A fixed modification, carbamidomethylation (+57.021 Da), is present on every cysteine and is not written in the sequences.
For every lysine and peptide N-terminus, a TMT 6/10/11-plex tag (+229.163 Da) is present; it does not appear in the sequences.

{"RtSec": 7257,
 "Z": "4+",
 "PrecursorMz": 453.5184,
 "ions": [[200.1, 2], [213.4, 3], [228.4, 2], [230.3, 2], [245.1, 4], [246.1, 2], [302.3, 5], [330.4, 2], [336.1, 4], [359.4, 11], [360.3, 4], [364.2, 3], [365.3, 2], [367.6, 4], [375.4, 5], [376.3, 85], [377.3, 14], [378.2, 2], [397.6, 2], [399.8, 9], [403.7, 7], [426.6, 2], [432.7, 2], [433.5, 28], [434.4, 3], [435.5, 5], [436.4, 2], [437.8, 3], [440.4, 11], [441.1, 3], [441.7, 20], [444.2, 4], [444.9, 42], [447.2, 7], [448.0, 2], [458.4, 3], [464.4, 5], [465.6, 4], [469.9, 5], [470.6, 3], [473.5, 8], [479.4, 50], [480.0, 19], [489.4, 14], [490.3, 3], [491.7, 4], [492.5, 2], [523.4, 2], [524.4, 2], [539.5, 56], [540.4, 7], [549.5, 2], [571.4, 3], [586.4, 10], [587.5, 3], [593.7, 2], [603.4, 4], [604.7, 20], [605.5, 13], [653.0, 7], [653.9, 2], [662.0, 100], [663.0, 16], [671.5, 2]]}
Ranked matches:
1. FKMPDMNIK, 99%
Formula: C74[13C]12H142N15[15N]3O19S2; Theoretical neutral mass: 1810.0454 Da; Mass error: -0.5 ppm; Protein: Neuroblast differentiation-associated protein AHNAK (AHNAK, Q09666); Organism: Homo sapiens; Neutral mass: 1810.044 Da; Order not fixed by the main ion series: K2-M3, P4-M6
Annotation: 376.3 (y1), 489.4 (y2), 603.4 (y3), 479.4 (y8^3), 433.5 (b3^2), 604.7 (b6^2), 662.0 (b7^2), 586.4 (y3-17), 539.5 (y7^2 or b5^2), 490.3 (y2 M+1), 587.5 (y3-17 M+1)

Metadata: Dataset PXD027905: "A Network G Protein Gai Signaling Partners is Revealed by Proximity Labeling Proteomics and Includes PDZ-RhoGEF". The sample was prepared from Homo sapiens. The protease here was trypsin. Fragmentation by CID; spectra measured on Orbitrap Fusion. Fragment m/z values are accurate only to about 0.5.